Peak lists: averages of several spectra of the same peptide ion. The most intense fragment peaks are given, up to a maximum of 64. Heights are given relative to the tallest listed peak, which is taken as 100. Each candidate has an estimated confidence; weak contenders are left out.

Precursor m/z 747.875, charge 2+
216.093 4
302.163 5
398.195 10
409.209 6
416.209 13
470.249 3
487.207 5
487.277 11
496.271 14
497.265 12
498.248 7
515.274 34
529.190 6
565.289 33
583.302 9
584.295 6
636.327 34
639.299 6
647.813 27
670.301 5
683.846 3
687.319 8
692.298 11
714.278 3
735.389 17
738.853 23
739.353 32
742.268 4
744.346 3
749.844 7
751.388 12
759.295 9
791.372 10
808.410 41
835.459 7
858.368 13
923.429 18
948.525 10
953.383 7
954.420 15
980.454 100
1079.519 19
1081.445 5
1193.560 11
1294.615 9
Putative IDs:
- TVTNVGDGPASYSVK 99%
Calculated mass: 1493.7362 Da; Matched intensity: 79%
Annotation: y4 at 496.271 | y5 at 583.302 | y7 at 751.388 | y8 at 808.410 | y9 at 923.429 | y10 at 980.454 | y11 at 1079.519 | y12 at 1193.560 | y13 at 1294.615 | y13^2 at 647.813 | b3 at 302.163 | b4 at 416.209 | b5 at 515.274 | b7 at 687.319 | b8 at 744.346 | y5-H2O at 565.289 | y6-H2O at 636.327 | y8-NH3 at 791.372 | y13-NH3^2 at 639.299 | b4-H2O at 398.195 | b5-H2O at 497.265 | b5-NH3 at 498.248 | b7-NH3 at 670.301 | a5 at 487.277 | parent-H2O^2 at 738.853 | parent-NH3^2 at 739.353 | int(TN) at 216.093

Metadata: Organism of origin: Zea mays. Fragmentation used: CID.